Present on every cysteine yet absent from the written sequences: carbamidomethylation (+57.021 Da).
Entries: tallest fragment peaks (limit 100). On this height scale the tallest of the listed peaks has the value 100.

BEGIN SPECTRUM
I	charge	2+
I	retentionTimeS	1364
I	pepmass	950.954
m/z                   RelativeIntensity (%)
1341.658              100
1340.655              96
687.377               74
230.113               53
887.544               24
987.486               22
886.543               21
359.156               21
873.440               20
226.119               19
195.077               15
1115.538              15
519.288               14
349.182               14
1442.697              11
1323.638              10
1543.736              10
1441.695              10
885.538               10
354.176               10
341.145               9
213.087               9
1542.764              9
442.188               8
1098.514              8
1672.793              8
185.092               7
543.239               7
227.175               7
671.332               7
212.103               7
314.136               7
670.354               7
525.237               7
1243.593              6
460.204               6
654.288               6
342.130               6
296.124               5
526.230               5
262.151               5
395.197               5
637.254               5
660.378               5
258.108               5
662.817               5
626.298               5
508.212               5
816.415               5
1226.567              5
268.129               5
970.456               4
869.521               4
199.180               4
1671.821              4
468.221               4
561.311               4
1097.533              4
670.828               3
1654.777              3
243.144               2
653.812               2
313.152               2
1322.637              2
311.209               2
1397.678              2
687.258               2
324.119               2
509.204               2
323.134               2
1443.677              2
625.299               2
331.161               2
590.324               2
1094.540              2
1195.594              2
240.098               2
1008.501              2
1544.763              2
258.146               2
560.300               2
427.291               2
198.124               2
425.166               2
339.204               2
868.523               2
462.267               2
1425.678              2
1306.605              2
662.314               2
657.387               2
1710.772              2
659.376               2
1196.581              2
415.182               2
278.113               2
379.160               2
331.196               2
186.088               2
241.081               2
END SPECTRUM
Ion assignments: {"262.151": "y2", "349.182": "y3", "462.267": "y4", "519.288": "y5", "590.324": "y6", "687.377": "y7", "816.415": "y8", "873.440": "y9", "987.486": "y10", "1115.538": "y11", "1243.593": "y12", "1340.655": "y13", "670.828": "y13^2", "1441.695": "y14", "1542.764": "y15", "230.113": "b2", "359.156": "b3", "460.204": "b4", "670.354": "y7-NH3", "970.456": "y10-NH3", "1097.533": "y11-H2O", "1098.514": "y11-NH3", "1226.567": "y12-NH3", "1322.637": "y13-H2O", "1323.638": "y13-NH3", "662.314": "y13-NH3^2", "1654.777": "y16-NH3", "212.103": "b2-H2O", "213.087": "b2-NH3", "341.145": "b3-H2O", "342.130": "b3-NH3", "442.188": "b4-H2O", "543.239": "b5-H2O", "331.161": "a3", "198.124": "int PQ-CO", "226.119": "int PQ", "240.098": "int QE-H2O", "258.108": "int QE", "258.146": "int GLS", "339.204": "int PAGL", "354.176": "int PQQ", "468.221": "int PQQN", "654.288": "int PQQNGE", "1341.658": "y13 M+1", "1442.697": "y14 M+1"}
First choice: TQETTPQQNGEPAGLSSR
Conf.: high
Modified residues: none
Cleavages seen: 15 of 17
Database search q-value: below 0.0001
Source protein: Flagellum targeting protein kharon1 (LMXM_36_5850, E9AU20)
Location: 2-19
Species: Leishmania mexicana
Neutral mass: 1899.893 Da
Order taken from the database: T1-Q2, S17-R18

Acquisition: Sample species: Leishmania mexicana MHOM/GT/2001/U1103. The study asks how loss of the axonemal protein CFAP44 changes the protein composition of the Leishmania mexicana flagellar axoneme. Flagellar skeletons were purified from CFAP44 knockout promastigotes and the parental Cas9 T7 line and compared by label-free quantitative proteomics. Experimental condition: strain: MHOM/GT/2001/U1103 Cas9 T7; material: flagellar skeletons (axonemes) of promastigotes; genotype: parental (Cas9 T7); extract: detergent- and salt-insoluble flagellar skeleton fraction. The proteins were cleaved with trypsin. The instrument was Q Exactive, and the fragmentation method was HCD.